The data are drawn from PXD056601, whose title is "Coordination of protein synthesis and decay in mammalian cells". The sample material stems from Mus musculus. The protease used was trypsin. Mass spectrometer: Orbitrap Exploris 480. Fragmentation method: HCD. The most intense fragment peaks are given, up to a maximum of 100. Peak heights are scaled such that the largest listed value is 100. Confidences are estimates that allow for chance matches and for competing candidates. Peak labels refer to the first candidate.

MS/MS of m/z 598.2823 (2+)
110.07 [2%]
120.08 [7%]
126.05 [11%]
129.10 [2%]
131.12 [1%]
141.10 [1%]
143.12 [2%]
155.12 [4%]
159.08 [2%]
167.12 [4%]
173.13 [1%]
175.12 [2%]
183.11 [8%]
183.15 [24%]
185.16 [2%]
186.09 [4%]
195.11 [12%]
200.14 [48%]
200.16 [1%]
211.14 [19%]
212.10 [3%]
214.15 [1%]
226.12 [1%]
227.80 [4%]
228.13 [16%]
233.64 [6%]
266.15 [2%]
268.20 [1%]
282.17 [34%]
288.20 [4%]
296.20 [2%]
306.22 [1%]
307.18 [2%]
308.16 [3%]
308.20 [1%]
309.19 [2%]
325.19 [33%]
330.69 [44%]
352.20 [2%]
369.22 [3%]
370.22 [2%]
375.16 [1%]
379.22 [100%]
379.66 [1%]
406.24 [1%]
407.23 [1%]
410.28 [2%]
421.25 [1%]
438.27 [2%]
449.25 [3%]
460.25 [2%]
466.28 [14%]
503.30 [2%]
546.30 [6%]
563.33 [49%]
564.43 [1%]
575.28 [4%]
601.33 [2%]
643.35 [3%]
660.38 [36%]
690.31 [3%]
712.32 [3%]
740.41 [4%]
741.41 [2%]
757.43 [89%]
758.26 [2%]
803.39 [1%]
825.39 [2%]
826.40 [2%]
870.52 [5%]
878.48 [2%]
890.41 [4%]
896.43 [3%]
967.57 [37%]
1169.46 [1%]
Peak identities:
- 175.12: y1+ +R
- 288.20: y2+ +L
- 460.25: y4+ +GD
- 575.28: y5+ +N(deam)
- 690.31: y6+ +D
- 803.39: y7+ +L
- 159.08: b2+ +TG
- 375.16: b4-H2O+
- 120.08: F immonium
Interpretation: TGFSLDN(deam)GDLR - probable
PTMs: deamidation on N7; Calculated monoisotopic mass: 1194.5517 Da; Explained intensity: 4%; Bond coverage: 7 of 10; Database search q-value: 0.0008; Protein match: NSFL1 cofactor p47 (Nsfl1c, Q9CZ44); Protein positions: 189-199; Protein's organism: Mus musculus; Observed mass: 1194.550 Da